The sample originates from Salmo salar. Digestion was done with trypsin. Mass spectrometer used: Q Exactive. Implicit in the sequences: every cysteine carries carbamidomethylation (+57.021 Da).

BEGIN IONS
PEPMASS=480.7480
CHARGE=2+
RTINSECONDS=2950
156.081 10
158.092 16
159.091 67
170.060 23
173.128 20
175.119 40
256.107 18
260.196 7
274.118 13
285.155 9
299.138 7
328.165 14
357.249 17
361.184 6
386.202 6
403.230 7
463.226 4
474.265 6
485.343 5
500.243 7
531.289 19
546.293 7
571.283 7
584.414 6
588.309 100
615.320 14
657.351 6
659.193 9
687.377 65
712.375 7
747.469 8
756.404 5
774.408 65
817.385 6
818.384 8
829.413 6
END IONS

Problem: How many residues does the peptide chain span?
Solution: It has 9 residues.

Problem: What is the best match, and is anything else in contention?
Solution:
1. WSVGGAVER, almost certain

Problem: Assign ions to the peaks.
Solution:
mz,ion
588.309,y6
159.091,imm W
774.408,y8
687.377,y7
175.119,y1
531.289,y5
256.107,b2-H2O
158.092,y1-NH3
274.118,b2
285.155,internal VGGA
403.230,y3
571.283,y6-NH3
386.202,y3-NH3
474.265,y4
756.404,y8-H2O

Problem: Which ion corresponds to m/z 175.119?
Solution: The ion observed at m/z 175.119 is y1. It represents the last residue (R), charge 1+.

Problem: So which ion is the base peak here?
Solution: m/z 588.309 is labelled y6, which refers to the last 6 residues (GGAVER), charge 1+.

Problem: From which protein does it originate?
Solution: Alpha-2-antiplasmin-like (LOC106603572, A0A1S3RM62), residues 43 to 51.

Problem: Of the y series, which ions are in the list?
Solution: y1, y3, y4, y5, y6, y7 and y8.